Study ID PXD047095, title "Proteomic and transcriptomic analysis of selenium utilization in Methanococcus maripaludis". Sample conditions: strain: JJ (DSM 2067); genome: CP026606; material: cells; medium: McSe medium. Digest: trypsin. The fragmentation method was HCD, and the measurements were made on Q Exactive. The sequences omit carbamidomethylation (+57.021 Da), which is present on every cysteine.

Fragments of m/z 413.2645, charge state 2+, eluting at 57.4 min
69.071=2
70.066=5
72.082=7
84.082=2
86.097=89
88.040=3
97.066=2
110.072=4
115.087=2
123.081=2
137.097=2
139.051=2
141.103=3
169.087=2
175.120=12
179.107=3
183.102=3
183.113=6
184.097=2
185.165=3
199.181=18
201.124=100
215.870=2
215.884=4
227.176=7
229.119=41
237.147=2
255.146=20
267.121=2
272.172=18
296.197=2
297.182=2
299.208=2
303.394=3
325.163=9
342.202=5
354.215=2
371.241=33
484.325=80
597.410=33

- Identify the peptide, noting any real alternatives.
  DLIIVPR [very high, 99%]

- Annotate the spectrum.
  - a2+, 201.12
- imm(L/I), 86.10
- y4+, 484.33
- b2+, 229.12
- y3+, 371.24
- y5+, 597.41
- y2-NH3+, 255.15
- y2+, 272.17
- int. LI-CO, 199.18
- y1+, 175.12
- int. LI, 227.18
- imm(V), 72.08
- imm(P), 70.07
- b3+, 342.20
- a1+, 88.04
- y3-NH3+, 354.22
- y5++, 299.21

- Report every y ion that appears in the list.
  y1, y2, y3, y4 and y5.

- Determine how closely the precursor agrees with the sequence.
  Error +3.0 ppm vs. calculated m/z 413.2633.

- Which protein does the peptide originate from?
  Flavin prenyltransferase UbiX (ubiX, A0A7J9S4G3), residues 116 to 122.